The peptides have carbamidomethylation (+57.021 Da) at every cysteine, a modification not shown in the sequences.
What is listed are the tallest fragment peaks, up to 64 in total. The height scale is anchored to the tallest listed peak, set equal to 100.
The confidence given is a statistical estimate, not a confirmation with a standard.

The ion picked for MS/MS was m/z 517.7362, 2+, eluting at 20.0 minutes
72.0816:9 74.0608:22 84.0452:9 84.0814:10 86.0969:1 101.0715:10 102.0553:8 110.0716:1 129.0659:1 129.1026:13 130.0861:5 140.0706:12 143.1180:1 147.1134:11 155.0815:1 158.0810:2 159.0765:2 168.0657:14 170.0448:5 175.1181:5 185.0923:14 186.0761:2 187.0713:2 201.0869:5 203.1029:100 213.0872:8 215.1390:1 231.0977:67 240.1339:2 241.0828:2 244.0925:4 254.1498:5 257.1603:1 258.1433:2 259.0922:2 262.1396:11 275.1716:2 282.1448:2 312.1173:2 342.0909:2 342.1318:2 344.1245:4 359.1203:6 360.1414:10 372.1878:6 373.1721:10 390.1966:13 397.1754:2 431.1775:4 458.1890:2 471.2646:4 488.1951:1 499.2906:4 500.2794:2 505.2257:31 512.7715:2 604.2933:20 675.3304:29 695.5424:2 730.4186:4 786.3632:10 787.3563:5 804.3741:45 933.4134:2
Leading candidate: TEEAVDQDK (0.99)
Elemental formula: C41H67N11O20; Cleavages seen: 8 of 8; Protein: Medium-chain acyl-CoA ligase ACSF2, mitochondrial (ACSF2, Q96CM8); Residues: 479-487; Taxon: Homo sapiens; Residues whose order the peaks leave open: none
Matched peaks: imm. V (72.08) | a1 (74.06) | imm. E-H2O (84.05) | imm. K-NH3 (84.08) | imm. Q (101.07) | imm. E (102.06) | y1-H2O (129.10) | y1-NH3 (130.09) | y1 (147.11) | int. EA (201.09) | a2 (203.10) | b2-H2O (213.09) | b2 (231.10) | int. EE-H2O (241.08) | int. DQ (244.09) | int. EE (259.09) | y2 (262.14) | b3-H2O (342.13) | int. DQD (359.12) | b3 (360.14) | y3-H2O (372.19) | y3-NH3 (373.17) | y3 (390.20) | b4 (431.18) | int. VDQD (458.19) | y4-NH3 (488.20) | y4 (505.23) | y5 (604.29) | y6 (675.33) | y7-H2O (786.36) | y7 (804.37) | y8 (933.41)

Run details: The biological material was derived from Homo sapiens. Sample details: material: high-grade serous ovarian tumour tissue; clinical group: high-grade serous ovarian cancer. Proteins were digested with trypsin. Fragmentation technique: HCD.